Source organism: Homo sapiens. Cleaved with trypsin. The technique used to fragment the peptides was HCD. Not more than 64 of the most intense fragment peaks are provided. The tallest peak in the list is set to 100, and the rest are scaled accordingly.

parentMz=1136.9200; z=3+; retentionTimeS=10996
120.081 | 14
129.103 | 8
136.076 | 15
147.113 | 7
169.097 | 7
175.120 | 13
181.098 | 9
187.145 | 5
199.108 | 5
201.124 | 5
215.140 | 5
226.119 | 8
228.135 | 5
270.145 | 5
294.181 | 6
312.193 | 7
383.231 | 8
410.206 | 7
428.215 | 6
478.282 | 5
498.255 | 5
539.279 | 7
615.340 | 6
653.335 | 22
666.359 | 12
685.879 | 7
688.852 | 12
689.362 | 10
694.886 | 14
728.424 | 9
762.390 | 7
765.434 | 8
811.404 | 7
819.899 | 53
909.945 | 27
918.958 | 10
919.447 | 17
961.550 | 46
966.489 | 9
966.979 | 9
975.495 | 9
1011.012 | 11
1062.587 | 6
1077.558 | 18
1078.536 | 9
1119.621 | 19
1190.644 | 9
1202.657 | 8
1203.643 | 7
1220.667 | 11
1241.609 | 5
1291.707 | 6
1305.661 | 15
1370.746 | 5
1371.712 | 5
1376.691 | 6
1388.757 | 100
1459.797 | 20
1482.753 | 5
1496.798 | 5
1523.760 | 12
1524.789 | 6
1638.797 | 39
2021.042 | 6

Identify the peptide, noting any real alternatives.
(-17.03)-QRPIHLSFDIDAFDPTLAPATGTPVVGGLTYR, probability 99%

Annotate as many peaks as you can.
{"120.08": "immonium F", "136.08": "immonium Y", "169.10": "int(AP)", "175.12": "y1", "181.10": "int(PT-18)", "187.15": "int(TL-28)", "199.11": "int(PT)", "201.12": "int(LS)", "215.14": "int(TL)", "228.14": "int(GGL)", "270.15": "int(PAT)", "294.18": "int(PTL-18)", "312.19": "int(PTL)", "383.23": "int(PTLA)", "428.22": "int(PATGT)", "478.28": "b4", "539.28": "b9^2", "615.34": "b5", "653.34": "b11^2", "666.36": "y6", "685.88": "y14-18^2", "688.85": "b12^2", "694.89": "y14^2", "728.42": "b6", "762.39": "b13^2", "765.43": "y7", "819.90": "b14^2", "909.95": "b16-18^2", "918.96": "b16^2", "961.55": "y9", "966.49": "b17-18^2", "966.98": "b17-17^2", "975.50": "b17^2", "1011.01": "b18^2", "1062.59": "y10", "1077.56": "b9", "1119.62": "y11", "1190.64": "b10", "1202.66": "y12-18", "1203.64": "y12-17", "1220.67": "y12", "1291.71": "y13", "1305.66": "b11", "1370.75": "y14-18", "1376.69": "b12", "1388.76": "y14", "1459.80": "y15", "1523.76": "b13", "1638.80": "b14", "2021.04": "b18"}